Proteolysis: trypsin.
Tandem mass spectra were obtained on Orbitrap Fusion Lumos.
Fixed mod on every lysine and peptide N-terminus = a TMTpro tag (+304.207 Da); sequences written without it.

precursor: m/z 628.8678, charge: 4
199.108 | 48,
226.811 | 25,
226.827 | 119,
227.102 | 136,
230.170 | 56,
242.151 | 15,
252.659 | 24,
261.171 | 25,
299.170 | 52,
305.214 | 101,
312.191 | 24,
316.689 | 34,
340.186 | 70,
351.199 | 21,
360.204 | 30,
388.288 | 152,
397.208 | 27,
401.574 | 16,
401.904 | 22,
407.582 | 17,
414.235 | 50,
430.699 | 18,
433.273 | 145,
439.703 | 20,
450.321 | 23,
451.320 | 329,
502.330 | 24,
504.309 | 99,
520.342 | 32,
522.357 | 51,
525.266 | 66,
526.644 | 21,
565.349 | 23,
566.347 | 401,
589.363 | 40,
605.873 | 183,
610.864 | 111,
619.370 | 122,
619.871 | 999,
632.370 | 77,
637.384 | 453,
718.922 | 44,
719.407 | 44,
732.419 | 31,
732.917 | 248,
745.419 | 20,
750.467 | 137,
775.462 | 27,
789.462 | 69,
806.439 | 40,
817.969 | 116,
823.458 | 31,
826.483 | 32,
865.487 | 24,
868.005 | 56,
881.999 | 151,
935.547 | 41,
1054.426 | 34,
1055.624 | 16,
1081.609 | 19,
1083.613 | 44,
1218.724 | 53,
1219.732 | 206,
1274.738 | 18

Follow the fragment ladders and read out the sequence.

With m/z 628.8678 and charge 4+, the precursor has a neutral mass of 2511.442 Da.

Start at 19.018 (water plus a proton) and follow the y series from the C-terminus:
y1 451.320: +432.302 = K(+304.21)
y2 566.347: +115.027 = D
y3 637.384: +71.037 = A
y4 750.467: +113.083 = L/I
y6 935.547: +185.080 = possibly A + N, or G + Q (order not shown)
y ion 1274.738: +339.191 = a gap of unknown composition
Last y ion to whole peptide (MH+): 1237.71 = a gap of unknown composition

b series, reading in from the N-terminus, initial value a proton (1.007):
b1 433.273: +432.266 = Q with the terminal +304.21
b2 504.309: +71.036 = A
b3 632.370: +128.061 = Q
b4 719.407: +87.037 = S
b5 806.439: +87.032 = S

Across the two ladders, b 806.439 to the complement of y 1274.738: 432.28 = K(+304.21)

These steps get as far as QAQSSK[339.191][185.080]LADK, leaving the gaps open. Leu and Ile weigh the same, so both are written L.

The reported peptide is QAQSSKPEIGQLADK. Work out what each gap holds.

339.191 Da is PEI, whose residues add up to 339.179.
185.080 Da is GQ, whose residues add up to 185.080.
Peptide mass: 2511.448 Da (calculated).

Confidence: 99%
Peak labels: y1+ 451.320, y2+ 566.347, y3+ 637.384, y4+ 750.467, y6+ 935.547, y9+ 1274.738, b1+ 433.273, b2+ 504.309, b3+ 632.370, b4+ 719.407, b5+ 806.439, b6++ 619.871, b8++ 732.917, b9++ 789.462, b10++ 817.969, b11++ 881.999, y3-H2O+ 619.370, b6-H2O++ 610.864, internal PE-CO 199.108, internal PE 227.102, internal QL 242.151, internal IGQ 299.170, internal PEI 340.186, internal PEIG 397.208, internal SK-H2O 502.330, internal SK 520.342, internal PEIGQ 525.266, intact tag 305.214